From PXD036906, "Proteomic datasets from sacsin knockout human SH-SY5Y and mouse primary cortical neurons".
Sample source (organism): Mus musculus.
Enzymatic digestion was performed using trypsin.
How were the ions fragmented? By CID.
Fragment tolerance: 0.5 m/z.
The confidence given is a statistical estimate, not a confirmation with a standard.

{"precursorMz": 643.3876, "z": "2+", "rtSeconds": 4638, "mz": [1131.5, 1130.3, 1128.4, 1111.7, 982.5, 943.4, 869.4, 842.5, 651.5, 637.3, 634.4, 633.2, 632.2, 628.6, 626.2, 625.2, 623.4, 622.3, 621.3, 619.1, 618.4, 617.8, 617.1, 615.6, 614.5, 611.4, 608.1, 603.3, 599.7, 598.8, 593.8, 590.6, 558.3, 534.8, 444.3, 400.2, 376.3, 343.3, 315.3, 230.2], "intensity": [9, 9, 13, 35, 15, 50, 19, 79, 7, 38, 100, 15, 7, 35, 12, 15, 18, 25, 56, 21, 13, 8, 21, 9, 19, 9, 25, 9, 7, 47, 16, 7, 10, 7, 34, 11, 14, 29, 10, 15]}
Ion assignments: 842.5 is y8, 943.4 is y9 +T, 343.3 is b1 +[TMT6plex]-L, 444.3 is b2 +T, 869.4 is b7, 982.5 is b8 +I, 1111.7 is b9 +E, 400.2 is y3-NH3, 651.5 is b5-H2O, 315.3 is a1, 634.4 is p-H2O++
Peptide candidates:
- [TMT6plex]-LTPGASLIER (0.99)
Mods: a TMT 6/10/11-plex tag on the N-terminus; Molecular formula: C54[13C]4H101N14[15N]O17; Monoisotopic mass: 1284.7604 Da; Backbone bonds with an ion: 5 of 9; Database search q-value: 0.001; Neutral mass: 1284.761 Da; Order taken from the database: P3-L7